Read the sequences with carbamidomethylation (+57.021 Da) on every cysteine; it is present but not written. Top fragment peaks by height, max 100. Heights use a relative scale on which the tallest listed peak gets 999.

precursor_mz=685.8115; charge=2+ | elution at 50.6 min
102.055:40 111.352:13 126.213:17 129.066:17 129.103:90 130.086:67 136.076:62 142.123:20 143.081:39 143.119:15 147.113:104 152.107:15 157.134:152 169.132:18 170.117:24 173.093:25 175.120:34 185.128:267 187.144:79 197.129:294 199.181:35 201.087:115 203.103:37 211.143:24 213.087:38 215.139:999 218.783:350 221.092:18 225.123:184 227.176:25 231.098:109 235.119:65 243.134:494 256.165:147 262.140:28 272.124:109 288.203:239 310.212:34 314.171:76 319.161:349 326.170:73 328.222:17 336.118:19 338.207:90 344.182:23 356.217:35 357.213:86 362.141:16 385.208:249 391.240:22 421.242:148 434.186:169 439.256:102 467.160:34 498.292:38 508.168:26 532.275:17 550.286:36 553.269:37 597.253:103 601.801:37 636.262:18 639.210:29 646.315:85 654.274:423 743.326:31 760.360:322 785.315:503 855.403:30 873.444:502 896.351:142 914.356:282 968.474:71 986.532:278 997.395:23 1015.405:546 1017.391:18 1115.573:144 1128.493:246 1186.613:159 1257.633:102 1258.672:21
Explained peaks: y1 = 147.11 | y2 = 262.14 | y3 = 319.16 | y4 = 434.19 | y5 = 597.25 | y6 = 654.27 | y7 = 785.32 | y8 = 914.36 | y9 = 1015.41 | y10 = 1128.49 | b2 = 243.13 | b3 = 356.22 | y1-H2O = 129.10 | y1-NH3 = 130.09 | y6-H2O = 636.26 | y8-H2O = 896.35 | y9-H2O = 997.40 | b2-H2O = 225.12 | b3-H2O = 338.21 | b4-H2O = 439.26 | a1 = 102.06 | a2 = 215.14 | a3 = 328.22 | internal-LL-CO = 199.18 | internal-TE-CO = 203.10 | internal-TE-H2O = 213.09 | internal-GY = 221.09 | internal-LL = 227.18 | internal-TE = 231.10 | internal-LTE-H2O = 326.17 | internal-GYD = 336.12 | internal-LTE = 344.18 | internal-TEM = 362.14 | internal-MGYD = 467.16 | imm. Y = 136.08
Likeliest peptide: ELLTEMGYDGDK
Estimated confidence: 99%
Elemental formula: C58H91N13O23S; Monoisotopic mass: 1369.6071 Da; Bond coverage: 10 of 11; Precursor neutral mass: 1369.608 Da; Stretches of unproven order: E1-L2

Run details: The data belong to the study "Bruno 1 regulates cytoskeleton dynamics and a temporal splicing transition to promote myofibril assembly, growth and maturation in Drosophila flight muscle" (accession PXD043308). The sample is from Drosophila melanogaster. The sample: material: flight muscle. The sample was digested using trypsin. Precursors were fragmented using HCD; instrument: Q Exactive HF.